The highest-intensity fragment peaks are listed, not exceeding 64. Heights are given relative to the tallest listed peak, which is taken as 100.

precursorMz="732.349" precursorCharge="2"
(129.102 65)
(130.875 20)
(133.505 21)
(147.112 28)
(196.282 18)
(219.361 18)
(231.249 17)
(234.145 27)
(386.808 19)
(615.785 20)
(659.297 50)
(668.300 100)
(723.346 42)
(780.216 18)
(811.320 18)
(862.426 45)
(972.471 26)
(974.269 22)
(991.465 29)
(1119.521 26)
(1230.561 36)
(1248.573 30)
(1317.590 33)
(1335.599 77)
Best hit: KSEQEVRDEESK
Confidence: 0.99
Chemical formula: C58H98N18O26
Cleavages seen: 8 of 11
Organism: Marchantia polymorpha
Neutral mass: 1462.683 Da
Stretches of unproven order: V6-D8
Matched peaks:
(129.102 65) y1-H2O+
(130.875 20) none
(133.505 21) none
(147.112 28) y1+
(196.282 18) none
(219.361 18) none
(231.249 17) none
(234.145 27) y2+
(386.808 19) none
(615.785 20) b10++
(659.297 50) b11++
(668.300 100) y11++
(723.346 42) parent-H2O++
(780.216 18) none
(811.320 18) none
(862.426 45) y7+
(972.471 26) b8+
(974.269 22) none
(991.465 29) y8+
(1119.521 26) y9+
(1230.561 36) b10+
(1248.573 30) y10+
(1317.590 33) b11+
(1335.599 77) y11+

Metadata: Source organism: Marchantia polymorpha. Enzymatic digestion was performed using trypsin. Instrument = Orbitrap Exploris 480; fragmentation = HCD.